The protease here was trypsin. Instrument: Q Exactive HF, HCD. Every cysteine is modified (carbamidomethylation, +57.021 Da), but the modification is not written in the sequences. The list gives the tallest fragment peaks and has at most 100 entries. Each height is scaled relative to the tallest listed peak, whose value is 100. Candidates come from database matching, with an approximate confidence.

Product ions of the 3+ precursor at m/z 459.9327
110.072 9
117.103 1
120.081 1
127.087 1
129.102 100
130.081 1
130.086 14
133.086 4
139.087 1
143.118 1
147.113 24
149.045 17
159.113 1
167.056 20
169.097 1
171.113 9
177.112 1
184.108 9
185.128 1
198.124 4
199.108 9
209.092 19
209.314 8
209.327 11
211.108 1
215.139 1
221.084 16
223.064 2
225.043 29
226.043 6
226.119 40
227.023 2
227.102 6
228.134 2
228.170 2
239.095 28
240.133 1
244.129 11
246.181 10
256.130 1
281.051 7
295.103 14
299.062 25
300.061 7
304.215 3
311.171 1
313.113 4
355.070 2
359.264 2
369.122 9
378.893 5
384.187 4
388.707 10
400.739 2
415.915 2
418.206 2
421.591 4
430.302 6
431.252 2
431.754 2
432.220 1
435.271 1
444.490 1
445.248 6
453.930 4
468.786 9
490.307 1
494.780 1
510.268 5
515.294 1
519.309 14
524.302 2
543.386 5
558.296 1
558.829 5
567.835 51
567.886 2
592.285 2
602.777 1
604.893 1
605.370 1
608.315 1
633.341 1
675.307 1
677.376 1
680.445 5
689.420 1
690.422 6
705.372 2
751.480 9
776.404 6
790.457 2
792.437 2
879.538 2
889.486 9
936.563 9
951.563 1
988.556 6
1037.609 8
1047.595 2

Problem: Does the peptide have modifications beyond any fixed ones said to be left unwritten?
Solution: No, nothing to report.

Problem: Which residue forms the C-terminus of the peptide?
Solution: Lysine, written K.

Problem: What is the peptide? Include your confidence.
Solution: DKPTGQAHLALVK (99%)

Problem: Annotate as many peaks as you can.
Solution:
  110.072 Imm-H
  129.102 y1-H2O
  130.086 y1-NH3
  147.113 y1
  226.119 b2-H2O
  227.102 b2-NH3
  228.170 y2-H2O
  244.129 b2
  246.181 y2
  256.130 internal-PTG
  359.264 y3
  378.893 y11^3
  384.187 internal-PTGQ
  418.206 b8^2
  421.591 y12^3
  430.302 y4
  435.271 internal-HLAL
  453.930 precursor-H2O^3
  468.786 y9^2
  510.268 b10^2
  519.309 y10^2
  543.386 y5
  558.296 b11-NH3^2
  558.829 y11-H2O^2
  567.835 y11^2
  592.285 internal-PTGQAH
  680.445 y6
  751.480 y7
  879.538 y8
  936.563 y9
  1037.609 y10